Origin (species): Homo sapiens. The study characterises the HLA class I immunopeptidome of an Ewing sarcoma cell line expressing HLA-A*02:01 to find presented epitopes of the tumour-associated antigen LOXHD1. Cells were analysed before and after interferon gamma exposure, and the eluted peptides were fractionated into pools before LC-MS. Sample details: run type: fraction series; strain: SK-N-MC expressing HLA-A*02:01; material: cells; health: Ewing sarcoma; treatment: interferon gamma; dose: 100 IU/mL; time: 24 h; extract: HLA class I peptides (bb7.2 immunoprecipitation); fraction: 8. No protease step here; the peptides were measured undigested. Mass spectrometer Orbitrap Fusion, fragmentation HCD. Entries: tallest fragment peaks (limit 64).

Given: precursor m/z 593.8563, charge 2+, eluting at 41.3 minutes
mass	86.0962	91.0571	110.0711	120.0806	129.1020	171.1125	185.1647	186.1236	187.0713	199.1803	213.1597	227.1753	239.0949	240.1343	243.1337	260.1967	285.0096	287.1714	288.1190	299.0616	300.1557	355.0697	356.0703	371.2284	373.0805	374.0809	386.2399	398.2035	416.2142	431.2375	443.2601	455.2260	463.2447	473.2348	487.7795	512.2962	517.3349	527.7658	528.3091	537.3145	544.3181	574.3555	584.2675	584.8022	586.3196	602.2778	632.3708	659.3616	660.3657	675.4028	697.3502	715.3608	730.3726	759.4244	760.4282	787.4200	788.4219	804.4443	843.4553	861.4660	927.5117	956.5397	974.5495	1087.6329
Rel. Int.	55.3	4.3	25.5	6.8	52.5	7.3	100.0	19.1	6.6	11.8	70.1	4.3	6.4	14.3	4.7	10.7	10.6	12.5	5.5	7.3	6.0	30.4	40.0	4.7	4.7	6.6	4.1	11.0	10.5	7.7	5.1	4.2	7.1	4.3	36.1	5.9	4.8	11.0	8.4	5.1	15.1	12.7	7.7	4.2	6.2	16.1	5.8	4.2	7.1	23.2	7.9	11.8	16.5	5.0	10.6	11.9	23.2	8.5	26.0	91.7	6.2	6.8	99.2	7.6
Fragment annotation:
260.20: y2
517.33: y4
574.36: y5
675.40: y6
804.44: y7
861.47: y8
431.24: y8^2
974.55: y9
487.78: y9^2
1087.63: y10
544.32: y10^2
213.16: b2
927.51: b9
528.31: b10^2
371.23: y3-18
787.42: y7-17
843.46: y8-18
956.54: y9-18
185.16: a2
171.11: internal-LG
186.12: internal-GK
187.07: internal-GE
199.18: internal-LL-28
227.18: internal-LL
287.17: internal-TGK
288.12: internal-GET
300.16: internal-LGE
386.24: internal-KEK
416.21: internal-ETGK
443.26: internal-GKEK
86.10: imm L/I
Ranked matches:
1. VLLGETGKEKL	0.99
Intensity explained: 64% | Bond coverage: 9 of 10 | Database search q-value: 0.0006 | From protein: Small ribosomal subunit protein uS17 (RPS11, P62280) | Species: Homo sapiens | Order taken from the database: K8-E9